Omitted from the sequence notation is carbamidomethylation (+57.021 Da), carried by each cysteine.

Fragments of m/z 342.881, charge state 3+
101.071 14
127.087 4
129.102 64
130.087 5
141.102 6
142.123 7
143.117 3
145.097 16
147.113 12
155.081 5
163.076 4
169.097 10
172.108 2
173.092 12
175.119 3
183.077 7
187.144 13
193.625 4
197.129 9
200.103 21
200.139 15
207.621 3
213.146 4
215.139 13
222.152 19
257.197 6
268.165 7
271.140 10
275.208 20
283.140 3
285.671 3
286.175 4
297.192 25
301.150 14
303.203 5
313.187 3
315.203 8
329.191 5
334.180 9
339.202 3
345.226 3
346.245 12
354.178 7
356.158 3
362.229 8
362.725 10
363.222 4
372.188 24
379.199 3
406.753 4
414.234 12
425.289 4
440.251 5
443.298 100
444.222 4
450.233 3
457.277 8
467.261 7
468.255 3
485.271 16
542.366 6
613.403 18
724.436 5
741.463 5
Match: ITAQAVPAKK - secure
Mods: none; Monoisotopic mass: 1025.6233 Da; Explained intensity: 83%; Protein: Bacterial DNA-binding family protein (C7S16_6583, A0AAW9CSK5); Location: 71-80; Measured neutral mass: 1025.621 Da
Marked peaks: {"imm(Q)": 101.07, "y1-18": 129.10, "y1-17": 130.09, "internal-PA-28": 141.10, "internal-TA-28": 145.10, "y1": 147.11, "internal-TA-18": 155.08, "internal-PA": 169.10, "internal-AQ-28": 172.11, "internal-TA": 173.09, "a2": 187.14, "b2-18": 197.13, "internal-AQ": 200.10, "internal-AK": 200.14, "b2": 215.14, "y4(2+)": 222.15, "y2-18": 257.20, "b3-18": 268.17, "internal-AQA": 271.14, "y2": 275.21, "internal-TAQ-18": 283.14, "b3": 286.18, "internal-PAK": 297.19, "internal-TAQ": 301.15, "internal-AVPA": 339.20, "y3": 346.25, "y7-17(2+)": 362.73, "internal-TAQA": 372.19, "y8(2+)": 406.75, "b4": 414.23, "y4-18": 425.29, "y4": 443.30, "y9(2+)": 457.28, "b5-18": 467.26, "b5": 485.27, "y5": 542.37, "y6": 613.40, "y7-17": 724.44, "y7": 741.46}

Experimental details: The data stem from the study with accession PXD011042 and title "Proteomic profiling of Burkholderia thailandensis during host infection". Species listed for the study: Homo sapiens and Burkholderia thailandensis. Experimental condition: extract: total lysate (input); fraction: gel band 9. Peptides were generated by digestion with trypsin. Tandem mass spectra were obtained on Q Exactive.